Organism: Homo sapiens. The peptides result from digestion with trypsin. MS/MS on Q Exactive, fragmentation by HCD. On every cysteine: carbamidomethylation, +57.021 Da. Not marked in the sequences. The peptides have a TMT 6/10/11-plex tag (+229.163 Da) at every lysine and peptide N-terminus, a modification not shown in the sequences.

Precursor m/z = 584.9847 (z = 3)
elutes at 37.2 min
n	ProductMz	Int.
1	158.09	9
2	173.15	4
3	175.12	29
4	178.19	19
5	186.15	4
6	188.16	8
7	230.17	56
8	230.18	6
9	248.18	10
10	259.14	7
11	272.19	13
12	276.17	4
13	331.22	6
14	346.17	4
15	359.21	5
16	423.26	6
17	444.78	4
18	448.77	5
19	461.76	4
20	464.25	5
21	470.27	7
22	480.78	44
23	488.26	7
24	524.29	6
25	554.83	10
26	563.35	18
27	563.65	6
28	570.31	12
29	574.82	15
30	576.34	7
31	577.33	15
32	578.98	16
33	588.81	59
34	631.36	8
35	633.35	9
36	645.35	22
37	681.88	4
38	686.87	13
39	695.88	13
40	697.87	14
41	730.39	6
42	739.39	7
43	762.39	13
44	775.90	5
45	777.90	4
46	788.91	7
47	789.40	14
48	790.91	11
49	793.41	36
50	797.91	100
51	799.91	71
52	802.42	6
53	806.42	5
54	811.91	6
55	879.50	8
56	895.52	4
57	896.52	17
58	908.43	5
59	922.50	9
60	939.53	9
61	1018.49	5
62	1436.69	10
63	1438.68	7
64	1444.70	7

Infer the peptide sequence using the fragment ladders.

The precursor m/z of 584.9847 at charge 3+ translates to a neutral mass of 1751.932 Da.

y series, reading in from the C-terminus, initial value water plus a proton (19.018):
y1 175.12: +156.10 = R
y2 276.17: +101.05 = T
y4 464.25: +188.08 = a gap that fits G + M, or S + T (order open)
y5 577.33: +113.08 = L/I
y7 793.41: +216.08 = a gap that fits D + T, or E + S (order open)
y8 908.43: +115.02 = D
How far from the last y ion to MH+? 844.51 = a stretch that the mass alone does not identify

Here is the b series, read from the N-terminus and starting from a proton (1.007):
b1 359.21: +358.20 = E with the terminal +229.16
b2 488.26: +129.05 = E

Between the cleavages of b 488.26 and y 908.43, by the precursor mass: 357.26 = K(+229.16)

Partial sequence: EEKD(216.08 Da)L(188.08 Da)TR. Leu and Ile weigh the same, so both are written L.

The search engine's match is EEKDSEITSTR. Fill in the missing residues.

Gap 216.08 -> SE (216.075)
Gap 188.08 -> TS (188.080)
The whole peptide comes to 1751.931 Da, against 1751.932 measured.

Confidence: 99%
Ion assignments: 588.81 = b6 2+, 230.17 = tag ion, 480.78 = b4 2+, 793.41 = y7, 175.12 = y1, 645.35 = b7 2+, 578.98 = parent-H2O 3+, 577.33 = y5, 697.87 = y10 2+, 686.87 = b8-H2O 2+, 695.88 = b8 2+, 633.35 = y9 2+, 158.09 = y1-NH3, 488.26 = b2, 259.14 = y2-NH3, 739.39 = b9 2+, 730.39 = b9-H2O 2+, 524.29 = b5 2+, 331.22 = a1, 423.26 = b3 2+, 464.25 = y4, 908.43 = y8, 359.21 = b1, 346.17 = y3-NH3, 276.17 = y2